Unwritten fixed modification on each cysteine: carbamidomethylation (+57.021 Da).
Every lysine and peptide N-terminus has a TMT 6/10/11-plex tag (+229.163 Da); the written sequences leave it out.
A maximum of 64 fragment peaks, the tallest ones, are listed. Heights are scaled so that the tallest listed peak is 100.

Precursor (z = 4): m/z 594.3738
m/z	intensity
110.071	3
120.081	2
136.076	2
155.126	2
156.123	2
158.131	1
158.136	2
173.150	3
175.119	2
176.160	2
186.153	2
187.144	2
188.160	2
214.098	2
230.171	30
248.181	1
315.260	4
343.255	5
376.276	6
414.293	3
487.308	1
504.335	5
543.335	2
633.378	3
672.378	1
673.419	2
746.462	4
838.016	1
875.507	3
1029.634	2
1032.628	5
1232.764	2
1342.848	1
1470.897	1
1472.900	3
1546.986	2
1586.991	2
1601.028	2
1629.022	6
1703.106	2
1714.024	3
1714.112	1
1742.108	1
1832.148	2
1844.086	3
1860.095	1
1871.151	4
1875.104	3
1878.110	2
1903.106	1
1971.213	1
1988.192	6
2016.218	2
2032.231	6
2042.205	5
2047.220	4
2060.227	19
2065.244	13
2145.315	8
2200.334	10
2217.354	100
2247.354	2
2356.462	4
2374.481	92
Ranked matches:
* IAEEKIKELEQK: 0.99
Elemental formula: C96[13C]16H192N20[15N]4O30 | Calculated monoisotopic mass: 2373.4654 Da | Precursor error: +0.3 ppm | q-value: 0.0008 | Source protein: Prefoldin subunit 1 (PFDN1, O60925) | Residues whose order the peaks leave open: none
Ions assigned: 230.171 is whole tag, 315.260 is a1, 343.255 is b1, 376.276 is y1, 414.293 is b2, 487.308 is y2-NH3, 504.335 is y2, 543.335 is b3, 633.378 is y3, 672.378 is b4, 746.462 is y4, 875.507 is y5, 1029.634 is b5, 1232.764 is y6, 1601.028 is a8, 1629.022 is b8, 1703.106 is y8, 1714.112 is a9, 1742.108 is b9, 1832.148 is y9, 1871.151 is b10, 2032.231 is y11, 2374.481 is parent

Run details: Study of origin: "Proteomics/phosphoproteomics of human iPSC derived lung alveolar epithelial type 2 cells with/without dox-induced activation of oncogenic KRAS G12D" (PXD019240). Sample: Homo sapiens. Experimental condition: strain: iPSC line with NKX2-1 GFP and SFTPC tdTomato reporters; material: iPSC-derived alveolar epithelial type 2 cells; genotype: doxycycline-inducible KRAS G12D in AAVS1; extract: whole proteome; tmt mix: doxycycline vs vehicle. Peptides were generated by digestion with trypsin. Spectrometer: Q Exactive HF-X. Where isotope peaks gave a fragment's charge, it was converted to its singly charged m/z.